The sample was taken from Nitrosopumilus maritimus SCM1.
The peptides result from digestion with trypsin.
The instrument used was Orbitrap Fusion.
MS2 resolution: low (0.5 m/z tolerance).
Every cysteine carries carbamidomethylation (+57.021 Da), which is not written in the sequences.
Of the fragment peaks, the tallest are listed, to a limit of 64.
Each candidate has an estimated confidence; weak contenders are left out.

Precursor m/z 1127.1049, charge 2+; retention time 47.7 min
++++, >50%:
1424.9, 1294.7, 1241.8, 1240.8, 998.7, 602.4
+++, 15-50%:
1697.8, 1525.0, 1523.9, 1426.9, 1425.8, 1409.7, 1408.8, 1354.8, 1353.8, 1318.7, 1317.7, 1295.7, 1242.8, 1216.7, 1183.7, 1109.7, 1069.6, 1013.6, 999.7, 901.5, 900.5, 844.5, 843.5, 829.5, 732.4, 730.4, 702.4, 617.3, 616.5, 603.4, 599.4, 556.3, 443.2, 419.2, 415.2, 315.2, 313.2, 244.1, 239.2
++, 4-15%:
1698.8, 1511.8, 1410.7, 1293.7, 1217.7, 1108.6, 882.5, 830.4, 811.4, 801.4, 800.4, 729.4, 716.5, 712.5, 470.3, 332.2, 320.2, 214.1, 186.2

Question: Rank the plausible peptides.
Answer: SDIDEGIVAIGNAPTALQEVIK, almost certain, 99%

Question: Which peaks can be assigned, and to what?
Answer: y(5) (616.5); y(6) (729.4); y(7) (800.4); y(9) (998.7); y(10) (1069.6); y(11) (1183.7); y(12) (1240.8); y(13) (1353.8); y(14) (1424.9); y(15) (1523.9); b(6) (617.3); b(7) (730.4); b(8) (829.5); b(9) (900.5); b(10) (1013.6); y(4)-H2O (470.3); b(8)-H2O (811.4); b(9)-H2O (882.5); a(7) (702.4); a(8) (801.4); y(5)-NH3 or b(6)-H2O (599.4); y(6)-NH3 or b(7)-H2O (712.5); b(8) iso1 (830.4); y(9) iso1 (999.7); y(12) iso1 (1241.8); y(13) iso1 (1354.8); y(14) iso1 (1425.8); y(15) iso1 (1525.0)